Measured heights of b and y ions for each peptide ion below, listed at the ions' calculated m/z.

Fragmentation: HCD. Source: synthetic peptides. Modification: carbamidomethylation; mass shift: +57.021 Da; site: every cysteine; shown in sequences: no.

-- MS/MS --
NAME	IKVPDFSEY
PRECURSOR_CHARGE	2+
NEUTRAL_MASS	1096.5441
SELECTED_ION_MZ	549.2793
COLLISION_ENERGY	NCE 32
mass/charge	rel. int.	Annotation
984.467	1300	y8
916.477	1800	b8
856.372	1999	y7
787.435	1400	b7
757.304	2700	y6
700.403	700	b6
553.334	500	b5
545.224	200	y4
398.156	300	y3
394.221	200	b7 2+
350.705	100	b6 2+
341.255	3200	b3
311.124	400	y2
242.186	3501	b2
182.081	9999	y1

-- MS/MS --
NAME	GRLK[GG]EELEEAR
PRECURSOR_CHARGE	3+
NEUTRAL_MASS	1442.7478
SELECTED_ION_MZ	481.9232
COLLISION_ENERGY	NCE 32
mass/charge	rel. int.	Annotation
940.521	400	b7
875.411	1300	y7
827.437	2600	b6
746.368	2600	y6
698.394	1300	b5
693.870	600	y10 2+
617.325	6401	y5
569.352	1100	b4
504.241	9999	y4
470.764	300	b7 2+
414.222	500	b6 2+
375.199	4299	y3
349.701	500	b5 2+
327.214	800	b3
309.166	400	y5 2+
285.180	400	b4 2+
246.156	3899	y2
214.130	1000	b2
175.119	1600	y1

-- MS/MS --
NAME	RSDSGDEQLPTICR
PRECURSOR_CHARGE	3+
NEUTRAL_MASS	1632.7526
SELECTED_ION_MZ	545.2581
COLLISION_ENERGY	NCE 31
mass/charge	rel. int.	Annotation
988.433	800	b9
875.349	4699	b8
759.418	700	y6
747.290	1700	b7
646.334	9999	y5
618.248	2800	b6
549.281	1100	y4
503.221	600	b5
494.720	100	b9 2+
448.234	500	y3
446.199	300	b4
438.178	100	b8 2+
380.213	100	y6 2+
374.149	600	b7 2+
359.167	300	b3
335.150	200	y2
323.671	2300	y5 2+
309.628	200	b6 2+
175.119	300	y1

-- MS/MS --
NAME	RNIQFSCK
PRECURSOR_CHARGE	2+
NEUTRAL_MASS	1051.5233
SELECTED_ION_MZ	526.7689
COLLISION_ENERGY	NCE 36
mass/charge	rel. int.	Annotation
906.425	2199	b7
896.429	400	y7
782.387	300	y6
746.394	6401	b6
669.302	400	y5
659.362	5497	b5
541.244	1500	y4
512.294	9999	b4
394.175	3200	y3
384.235	2800	b3
373.701	500	b6 2+
330.185	400	b5 2+
307.143	6601	y2
271.151	1400	b2
271.126	600	y4 2+
256.651	1500	b4 2+
147.113	4599	y1

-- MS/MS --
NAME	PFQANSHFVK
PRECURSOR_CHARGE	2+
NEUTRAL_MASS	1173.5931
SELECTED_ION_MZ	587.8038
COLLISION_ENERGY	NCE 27
mass/charge	rel. int.	Annotation
1077.548	4299	y9
1028.495	1999	b9
930.479	9999	y8
929.426	1600	b8
802.421	7099	y7
782.358	1300	b7
731.383	2700	y6
645.299	200	b6
617.341	1200	y5
558.267	200	b5
539.277	4399	y9 2+
530.309	700	y4
514.751	1899	b9 2+
465.743	1500	y8 2+
465.217	3200	b8 2+
444.224	700	b4
393.250	1200	y3
391.683	1200	b7 2+
373.187	3501	b3
246.181	1400	y2
245.128	5800	b2
147.113	2199	y1

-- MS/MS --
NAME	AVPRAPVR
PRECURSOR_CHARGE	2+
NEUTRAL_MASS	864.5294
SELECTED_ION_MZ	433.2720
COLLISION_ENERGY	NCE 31
mass/charge	rel. int.	Annotation
695.431	1586	y6
691.425	4267	b7
598.378	244	y5
495.304	488	b5
442.277	2683	y4
424.267	1830	b4
397.753	610	y7 2+
371.240	854	y3
348.219	9999	y6 2+
175.119	8656	y1
171.113	2927	b2